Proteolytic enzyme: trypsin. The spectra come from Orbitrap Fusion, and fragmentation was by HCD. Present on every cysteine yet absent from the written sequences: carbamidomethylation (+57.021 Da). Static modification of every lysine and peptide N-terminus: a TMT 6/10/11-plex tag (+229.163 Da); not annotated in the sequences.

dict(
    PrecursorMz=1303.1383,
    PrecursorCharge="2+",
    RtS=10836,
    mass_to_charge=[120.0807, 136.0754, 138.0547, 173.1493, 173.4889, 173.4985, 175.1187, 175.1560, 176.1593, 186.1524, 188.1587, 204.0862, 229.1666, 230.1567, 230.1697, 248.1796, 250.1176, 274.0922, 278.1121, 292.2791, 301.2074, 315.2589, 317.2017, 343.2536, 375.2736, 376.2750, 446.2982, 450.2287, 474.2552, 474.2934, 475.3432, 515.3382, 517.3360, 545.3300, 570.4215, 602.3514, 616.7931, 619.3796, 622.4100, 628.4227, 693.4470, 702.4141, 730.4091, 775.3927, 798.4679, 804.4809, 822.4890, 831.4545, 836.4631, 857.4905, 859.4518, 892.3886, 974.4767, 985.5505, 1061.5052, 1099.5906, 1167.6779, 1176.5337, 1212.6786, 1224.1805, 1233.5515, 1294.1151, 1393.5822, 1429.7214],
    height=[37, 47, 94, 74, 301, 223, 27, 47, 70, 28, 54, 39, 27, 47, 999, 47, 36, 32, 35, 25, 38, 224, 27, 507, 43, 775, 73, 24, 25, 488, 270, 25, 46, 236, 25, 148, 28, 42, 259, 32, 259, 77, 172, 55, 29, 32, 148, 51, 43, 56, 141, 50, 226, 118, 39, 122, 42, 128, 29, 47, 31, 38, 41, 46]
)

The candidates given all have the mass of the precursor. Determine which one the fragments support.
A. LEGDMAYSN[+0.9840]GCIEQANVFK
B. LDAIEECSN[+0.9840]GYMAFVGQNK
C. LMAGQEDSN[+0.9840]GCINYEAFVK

(C)
The b and y ions that match come to 4 for A, 2 for B and 20 for C.

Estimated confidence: 0.99
Identified fragments:
y1+: 376.2750
y2+: 475.3432
y3+: 622.4100
y4+: 693.4470
y5+: 822.4890
y6+: 985.5505
y7+: 1099.5906
y8+: 1212.6786
y10+: 1429.7214
b1+: 343.2536
b2+: 474.2934
b3+: 545.3300
b4+: 602.3514
b5+: 730.4091
b6+: 859.4518
b7+: 974.4767
b8+: 1061.5052
b9+: 1176.5337
b10+: 1233.5515
b11+: 1393.5822
y5-H2O+: 804.4809
a1+: 315.2589
a2+: 446.2982
a3+: 517.3360
a5+: 702.4141
a6+: 831.4545
int(NY-CO): 250.1176
int(NY): 278.1121
immonium F: 120.0807
immonium Y: 136.0754
intact tag: 230.1697